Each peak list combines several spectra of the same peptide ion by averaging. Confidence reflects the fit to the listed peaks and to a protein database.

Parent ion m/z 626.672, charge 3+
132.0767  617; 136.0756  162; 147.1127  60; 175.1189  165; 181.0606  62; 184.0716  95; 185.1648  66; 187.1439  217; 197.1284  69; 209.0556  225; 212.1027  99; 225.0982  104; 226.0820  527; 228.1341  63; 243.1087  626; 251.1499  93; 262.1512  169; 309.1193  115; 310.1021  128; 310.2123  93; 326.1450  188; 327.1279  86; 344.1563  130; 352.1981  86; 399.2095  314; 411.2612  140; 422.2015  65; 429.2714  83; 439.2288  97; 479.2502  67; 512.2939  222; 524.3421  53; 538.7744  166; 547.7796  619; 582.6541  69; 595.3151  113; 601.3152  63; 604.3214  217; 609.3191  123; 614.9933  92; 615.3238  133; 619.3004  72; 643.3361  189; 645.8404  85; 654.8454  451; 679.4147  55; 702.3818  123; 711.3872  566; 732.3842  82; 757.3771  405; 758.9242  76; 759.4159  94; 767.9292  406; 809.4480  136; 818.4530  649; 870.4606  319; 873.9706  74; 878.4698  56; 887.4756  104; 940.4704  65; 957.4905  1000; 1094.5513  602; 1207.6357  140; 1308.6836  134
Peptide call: NQTLLTLHSLNMLHSR [99%]
Intensity explained: 76%; Bonds covered: 14 of 15; Species: Escherichia coli; Order not shown by the fragments: N1-Q2
Peak labels:
mz,ion
957.4905,y(8)
818.4530,y(14)(2+)
243.1087,b(2)
547.7796,y(9)(2+)
1094.5513,y(9)
711.3872,y(12)(2+)
226.0820,b(2)-NH3
654.8454,y(11)(2+)
767.9292,y(13)(2+)
757.3771,y(6)
870.4606,y(7)
399.2095,y(3)
512.2939,y(4)
604.3214,y(10)(2+)
643.3361,y(5)
326.1450,b(3)-H2O
262.1512,y(2)
538.7744,y(9)-H2O(2+)
175.1189,y(1)
1207.6357,y(10)
809.4480,y(14)-H2O(2+)
1308.6836,y(11)
344.1563,b(3)
702.3818,y(12)-H2O(2+)
595.3151,y(10)-H2O(2+)
225.0982,b(2)-H2O
439.2288,b(4)-H2O
759.4159,y(13)-NH3(2+)
251.1499,LH internal
352.1981,TLH internal
327.1279,b(3)-NH3
645.8404,y(11)-H2O(2+)
429.2714,TLLT internal
758.9242,y(13)-H2O(2+)
873.9706,y(15)-NH3(2+)
479.2502,y(8)(2+)
940.4704,y(8)-NH3
228.1341,LN internal

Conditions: Organism: Escherichia coli. MS2 fragmentation method: HCD.